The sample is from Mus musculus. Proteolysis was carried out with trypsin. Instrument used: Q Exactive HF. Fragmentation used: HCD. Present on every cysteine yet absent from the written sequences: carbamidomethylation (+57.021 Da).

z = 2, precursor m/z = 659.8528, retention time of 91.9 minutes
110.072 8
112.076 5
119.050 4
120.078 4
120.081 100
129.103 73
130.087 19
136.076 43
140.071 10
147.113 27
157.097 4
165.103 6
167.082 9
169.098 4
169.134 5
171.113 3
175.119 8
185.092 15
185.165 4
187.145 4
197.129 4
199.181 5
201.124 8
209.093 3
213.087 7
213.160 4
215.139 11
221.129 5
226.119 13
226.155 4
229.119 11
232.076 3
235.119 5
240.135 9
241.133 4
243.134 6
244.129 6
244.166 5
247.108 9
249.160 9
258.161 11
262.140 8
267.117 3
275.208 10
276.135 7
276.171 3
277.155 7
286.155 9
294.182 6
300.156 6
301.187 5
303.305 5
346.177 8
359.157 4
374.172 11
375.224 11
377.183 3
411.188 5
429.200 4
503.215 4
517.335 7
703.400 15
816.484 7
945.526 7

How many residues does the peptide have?
Residue count: 11.

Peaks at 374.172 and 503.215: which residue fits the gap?
The spacing comes out at 129.043. That corresponds to glutamate (E), residue mass 129.043.

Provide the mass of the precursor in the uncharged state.
Evaluating 2 × (m/z − 1.00728) gives 1317.691 Da.

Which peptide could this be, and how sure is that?
[-17.0265]-QYVELADLEKK
Posterior probability: 99%
Other candidates: n/a

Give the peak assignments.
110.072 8 n/a
112.076 5 n/a
119.050 4 n/a
120.078 4 n/a
120.081 100 n/a
129.103 73 y1-H2O
130.087 19 y1-NH3
136.076 43 immonium Y
140.071 10 n/a
147.113 27 y1
157.097 4 n/a
165.103 6 n/a
167.082 9 n/a
169.098 4 n/a
169.134 5 n/a
171.113 3 n/a
175.119 8 n/a
185.092 15 n/a
185.165 4 n/a
187.145 4 n/a
197.129 4 n/a
199.181 5 n/a
201.124 8 n/a
209.093 3 n/a
213.087 7 n/a
213.160 4 n/a
215.139 11 n/a
221.129 5 n/a
226.119 13 n/a
226.155 4 n/a
229.119 11 n/a
232.076 3 n/a
235.119 5 n/a
240.135 9 n/a
241.133 4 n/a
243.134 6 n/a
244.129 6 n/a
244.166 5 n/a
247.108 9 a2
249.160 9 n/a
258.161 11 n/a
262.140 8 n/a
267.117 3 n/a
275.208 10 y2
276.135 7 n/a
276.171 3 n/a
277.155 7 n/a
286.155 9 n/a
294.182 6 n/a
300.156 6 internal LAD
301.187 5 n/a
303.305 5 n/a
346.177 8 a3
359.157 4 n/a
374.172 11 b3
375.224 11 n/a
377.183 3 n/a
411.188 5 n/a
429.200 4 internal ELAD
503.215 4 b4
517.335 7 y4
703.400 15 y6
816.484 7 y7
945.526 7 y8